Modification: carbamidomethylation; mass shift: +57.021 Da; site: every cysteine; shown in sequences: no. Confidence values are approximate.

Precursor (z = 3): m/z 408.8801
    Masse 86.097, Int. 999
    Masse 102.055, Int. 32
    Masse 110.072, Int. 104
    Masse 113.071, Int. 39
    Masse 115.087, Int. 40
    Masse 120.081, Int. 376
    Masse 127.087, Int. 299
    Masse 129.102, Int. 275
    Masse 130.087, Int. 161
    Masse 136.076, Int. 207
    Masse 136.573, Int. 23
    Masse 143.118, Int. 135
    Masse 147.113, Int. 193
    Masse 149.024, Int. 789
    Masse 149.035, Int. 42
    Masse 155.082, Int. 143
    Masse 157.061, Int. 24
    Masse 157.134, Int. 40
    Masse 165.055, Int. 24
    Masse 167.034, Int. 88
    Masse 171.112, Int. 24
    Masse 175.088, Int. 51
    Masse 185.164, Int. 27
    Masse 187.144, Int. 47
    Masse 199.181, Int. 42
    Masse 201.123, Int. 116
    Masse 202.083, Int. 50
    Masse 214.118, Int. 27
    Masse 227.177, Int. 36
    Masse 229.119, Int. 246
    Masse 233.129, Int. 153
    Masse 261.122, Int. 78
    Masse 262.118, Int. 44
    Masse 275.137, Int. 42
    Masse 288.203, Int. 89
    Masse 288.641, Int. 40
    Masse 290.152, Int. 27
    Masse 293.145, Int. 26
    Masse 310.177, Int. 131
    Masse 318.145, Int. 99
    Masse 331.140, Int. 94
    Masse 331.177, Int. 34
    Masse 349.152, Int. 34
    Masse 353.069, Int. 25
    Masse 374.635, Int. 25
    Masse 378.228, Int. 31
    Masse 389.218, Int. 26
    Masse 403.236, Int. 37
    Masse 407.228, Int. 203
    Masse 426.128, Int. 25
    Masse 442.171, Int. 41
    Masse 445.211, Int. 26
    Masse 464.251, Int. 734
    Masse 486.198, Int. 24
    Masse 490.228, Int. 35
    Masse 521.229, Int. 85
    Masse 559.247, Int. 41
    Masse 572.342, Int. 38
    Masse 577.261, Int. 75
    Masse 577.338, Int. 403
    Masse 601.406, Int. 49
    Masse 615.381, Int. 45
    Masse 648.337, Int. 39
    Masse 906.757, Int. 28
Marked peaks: 147.113: y1 +K, 310.177: y2 +Y, 407.228: y3 +P, 464.251: y4 +G, 577.338: y5 +I, 229.119: b2 +VE, 490.228: b4 +FN, 577.261: b5 +S, 129.102: y1-H2O, 130.087: y1-NH3, 293.145: y2-NH3, 389.218: y3-H2O, 559.247: b5-H2O, 201.123: a2, 127.087: int GP-CO, 143.118: int IG-CO, 155.082: int GP, 171.112: int IG, 202.083: int NS, 233.129: int PY-CO, 261.122: int PY, 262.118: int FN, 318.145: int GPY, 331.140: int FNS-H2O, 349.152: int FNS, 86.097: immonium L/I, 102.055: immonium E, 120.081: immonium F, 136.076: immonium Y
Possible peptides:
1. VEFNSAIGPYK, probability 0.99
Theoretical neutral mass: 1223.6186 Da
Matched intensity: 71%
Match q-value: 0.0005
Protein: NADP-specific glutamate dehydrogenase (gdhA, P55990)
Species: Helicobacter pylori
Order not shown by the fragments: V1-E2, F3-N4

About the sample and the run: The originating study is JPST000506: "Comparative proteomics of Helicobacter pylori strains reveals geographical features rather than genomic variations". Sample conditions: organism: Helicobacter pylori. The protease used was trypsin.